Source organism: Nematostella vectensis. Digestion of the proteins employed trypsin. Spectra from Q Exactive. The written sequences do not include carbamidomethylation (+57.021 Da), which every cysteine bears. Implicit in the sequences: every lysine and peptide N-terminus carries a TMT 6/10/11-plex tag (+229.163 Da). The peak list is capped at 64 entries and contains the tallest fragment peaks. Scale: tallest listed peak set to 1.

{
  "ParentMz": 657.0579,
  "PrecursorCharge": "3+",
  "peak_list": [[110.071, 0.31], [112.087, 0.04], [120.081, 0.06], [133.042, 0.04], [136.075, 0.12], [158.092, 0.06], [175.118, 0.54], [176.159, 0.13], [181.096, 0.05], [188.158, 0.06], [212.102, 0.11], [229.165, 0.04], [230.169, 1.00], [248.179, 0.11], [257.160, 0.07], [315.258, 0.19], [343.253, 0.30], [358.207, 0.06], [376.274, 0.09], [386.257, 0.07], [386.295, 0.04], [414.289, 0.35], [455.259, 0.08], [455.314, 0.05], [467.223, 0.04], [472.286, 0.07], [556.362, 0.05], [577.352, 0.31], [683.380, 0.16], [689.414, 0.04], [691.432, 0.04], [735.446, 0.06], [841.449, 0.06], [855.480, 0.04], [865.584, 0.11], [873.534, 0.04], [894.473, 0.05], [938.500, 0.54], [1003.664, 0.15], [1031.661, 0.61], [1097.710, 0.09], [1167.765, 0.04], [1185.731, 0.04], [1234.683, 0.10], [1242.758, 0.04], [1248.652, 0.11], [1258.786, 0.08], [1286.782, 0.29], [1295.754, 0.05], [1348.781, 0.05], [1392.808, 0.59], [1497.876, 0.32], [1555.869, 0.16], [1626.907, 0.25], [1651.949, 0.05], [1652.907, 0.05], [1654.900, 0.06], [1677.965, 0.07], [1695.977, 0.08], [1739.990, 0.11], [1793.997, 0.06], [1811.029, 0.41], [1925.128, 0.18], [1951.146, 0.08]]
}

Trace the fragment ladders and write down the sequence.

Taking the precursor at m/z 657.0579 with its charge of 3+, we get a neutral mass of 1968.152 Da.

In the y series, reading runs from the C-terminus and begins at water plus a proton (19.018):
y1 175.118: +156.100 = R
y? 472.286: +297.168 = an unassigned stretch
y? 683.380: +211.094 = perhaps N + P (order unknown)
y? 841.449: +158.069 = perhaps A + S, or G + T (order unknown)
y? 938.500: +97.051 = P
y? 1295.754: +357.254 = K(+229.16)
y? 1392.808: +97.054 = P
y? 1555.869: +163.061 = Y
y? 1626.907: +71.038 = A
Step from the last y ion to MH+: 342.25 = L/I with the terminal +229.16

The b series goes from the N-terminus, and its starting value is a proton (1.007):
b1 343.253: +342.246 = L/I with the terminal +229.16
b2 414.289: +71.036 = A
b3 577.352: +163.063 = Y
b5 1031.661: +454.309 = perhaps K(+229.16) + P (order unknown)
b7 1185.731: +154.070 = perhaps G + P (order unknown)
b8 1286.782: +101.051 = T
b10 1497.876: +211.094 = perhaps N + P (order unknown)
b12 1695.977: +198.101 = perhaps P + T (order unknown)
Whole peptide (MH+, less water) minus the last b ion: 255.17 = perhaps R + V (order unknown)

From b 1185.731, y 841.449 and the neutral mass: 57.01 = G
From b 1695.977, y 175.118 and the neutral mass: 99.07 = V

Sequence with mass gaps: LAYPKPGT[211.094][198.101]VR. Mass does not tell L from I, so L stands for either.

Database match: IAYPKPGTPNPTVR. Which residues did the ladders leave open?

211.094: PN, 211.096 by calculation
198.101: PT, 198.100 by calculation
Calculated mass 1968.156 Da; observed 1968.152 Da.

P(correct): 0.99
Peak labels: y1 = 175.118, y4 = 472.286, y6 = 683.380, y8 = 841.449, y9 = 938.500, y10 = 1295.754, y11 = 1392.808, y12 = 1555.869, y13 = 1626.907, b1 = 343.253, b2 = 414.289, b3 = 577.352, b5 = 1031.661, b7 = 1185.731, b8 = 1286.782, b10 = 1497.876, b12 = 1695.977, y1-NH3 = 158.092, y2-NH3 = 257.160, y3-NH3 = 358.207, y4-NH3 = 455.259, b12-H2O = 1677.965, a1 = 315.258, a2 = 386.295, a5 = 1003.664, a8 = 1258.786, PN internal = 212.102, PK internal = 455.314, PGTPN internal = 467.223, AYPK internal = 689.414, imm(R-NH3) = 112.087, imm(Y) = 136.075, tag ion = 230.169